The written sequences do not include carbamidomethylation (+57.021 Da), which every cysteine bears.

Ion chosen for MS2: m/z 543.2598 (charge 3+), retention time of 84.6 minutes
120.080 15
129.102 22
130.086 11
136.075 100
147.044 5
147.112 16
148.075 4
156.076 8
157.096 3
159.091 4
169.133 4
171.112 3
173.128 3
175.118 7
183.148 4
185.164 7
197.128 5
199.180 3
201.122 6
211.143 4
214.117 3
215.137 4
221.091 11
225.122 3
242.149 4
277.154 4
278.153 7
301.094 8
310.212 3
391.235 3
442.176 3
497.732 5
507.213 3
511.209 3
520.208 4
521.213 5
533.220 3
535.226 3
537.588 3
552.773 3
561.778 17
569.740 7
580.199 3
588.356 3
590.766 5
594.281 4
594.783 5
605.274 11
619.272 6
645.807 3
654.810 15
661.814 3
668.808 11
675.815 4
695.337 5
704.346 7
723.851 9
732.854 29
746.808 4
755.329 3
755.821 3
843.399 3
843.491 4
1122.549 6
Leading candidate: YGVGEPLESAPVLMK with a calcium ion in place of two protons (+37.947 Da) (unlocalised) (0.90)
Taxon: Mus musculus
Measured neutral mass: 1626.758 Da
Interpreted peaks:
129.10	y1-H2O
130.09	y1-NH3
136.08	imm Y
147.11	y1
157.10	internal-GV
169.13	internal-PV-CO
183.15	internal-PL-CO
197.13	internal-PV
211.14	internal-PL
214.12	internal-GVG
221.09	b2
278.15	y2
310.21	internal-PVL
391.24	y3
537.59	p-NH3(3+)
552.77	y10-H2O(2+)
561.78	y10(2+)
645.81	y12-H2O(2+)
654.81	y12(2+)
695.34	y13-H2O(2+)
704.35	y13(2+)
723.85	y14-H2O(2+)
732.85	y14(2+)
1122.55	y10

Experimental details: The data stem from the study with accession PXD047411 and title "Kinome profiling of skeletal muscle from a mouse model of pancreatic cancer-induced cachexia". Sample organism: Mus musculus. Conditions of this sample: strain: C57BL/6J; material: quadriceps muscle; extract: multiplexed kinase inhibitor bead enrichment. Proteins were digested with trypsin. MS2 spectra: HCD, acquired on Q Exactive HF.